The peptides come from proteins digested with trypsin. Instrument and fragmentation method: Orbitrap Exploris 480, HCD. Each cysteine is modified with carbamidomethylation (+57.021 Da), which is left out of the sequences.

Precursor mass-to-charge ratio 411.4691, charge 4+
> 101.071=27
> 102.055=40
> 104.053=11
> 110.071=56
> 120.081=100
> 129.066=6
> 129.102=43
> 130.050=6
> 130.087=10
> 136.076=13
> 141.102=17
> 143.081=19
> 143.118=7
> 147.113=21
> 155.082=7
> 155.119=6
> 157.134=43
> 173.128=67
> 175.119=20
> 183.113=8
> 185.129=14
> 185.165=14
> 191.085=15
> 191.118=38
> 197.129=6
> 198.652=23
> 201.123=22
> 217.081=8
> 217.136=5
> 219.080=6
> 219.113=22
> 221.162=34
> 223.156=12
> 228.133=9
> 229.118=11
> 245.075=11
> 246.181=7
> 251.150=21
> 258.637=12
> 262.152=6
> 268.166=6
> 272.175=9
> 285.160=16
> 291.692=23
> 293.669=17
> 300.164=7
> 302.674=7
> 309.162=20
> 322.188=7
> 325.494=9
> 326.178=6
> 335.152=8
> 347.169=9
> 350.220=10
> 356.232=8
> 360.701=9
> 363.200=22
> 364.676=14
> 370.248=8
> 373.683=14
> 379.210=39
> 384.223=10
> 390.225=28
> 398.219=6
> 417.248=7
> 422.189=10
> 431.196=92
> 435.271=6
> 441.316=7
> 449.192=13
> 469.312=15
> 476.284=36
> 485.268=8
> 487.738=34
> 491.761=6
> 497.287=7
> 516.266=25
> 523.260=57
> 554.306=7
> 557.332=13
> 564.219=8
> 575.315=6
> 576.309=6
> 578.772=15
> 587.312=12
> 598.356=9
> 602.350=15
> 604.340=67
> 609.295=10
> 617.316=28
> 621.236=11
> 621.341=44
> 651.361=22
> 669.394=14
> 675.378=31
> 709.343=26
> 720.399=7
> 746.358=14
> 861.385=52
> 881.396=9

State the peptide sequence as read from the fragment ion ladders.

Charge 4+ and m/z 411.4691 put the neutral mass of the precursor at 1641.847 Da.

y series, read from the C-terminus, starting from water plus a proton (19.018):
y1 175.119: +156.101 = R
y2 322.188: +147.069 = F
y3 379.210: +57.022 = G
y4 516.266: +137.056 = H
y5 617.316: +101.050 = T
y6 746.358: +129.042 = E
y7 861.385: +115.027 = D
From the last y ion up to MH+: 781.47 = a gap of unknown composition

For the b series, read from the N-terminus and start from a proton (1.007):
b(n) 370.248: +369.241 = a gap of unknown composition
b(n) 469.312: +99.064 = V
b(n) 598.356: +129.044 = E
b(n) 669.394: +71.038 = A

Joining the ladders at b 669.394 and y 861.385: 113.08 = L/I

Putting the steps together: <369.241>VEALDETHGFR. This is not a full sequence. Leu and Ile weigh the same, so both are written L.

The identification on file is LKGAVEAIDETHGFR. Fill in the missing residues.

The gap of 369.241 is LKGA, calculated 369.238.
Its calculated mass is 1641.847 Da, and the precursor gives 1641.847.

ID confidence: 99%
Marked peaks:
mz,ion
102.055,immonium E
110.071,immonium H
120.081,immonium F
141.102,b3-H2O^2+
175.119,y1
228.133,internal GAV
258.637,y4^2+
309.162,y5^2+
322.188,y2
325.494,y8^3+
356.232,internal KGAV
364.676,y6-H2O^2+
370.248,b4
373.683,y6^2+
379.210,y3
422.189,y7-H2O^2+
431.196,y7^2+
441.316,a5
469.312,b5
487.738,y8^2+
516.266,y4
523.260,y9^2+
578.772,y10-H2O^2+
598.356,b6
617.316,y5
669.394,b7
746.358,y6
861.385,y7
Likely co-fragmented peptide: VLHFIGDNCR, charge 3, m/z 410.87; its peaks: y2 335.152, b3 350.220, y3 449.192, b4 497.287, y4 564.219, y7 881.396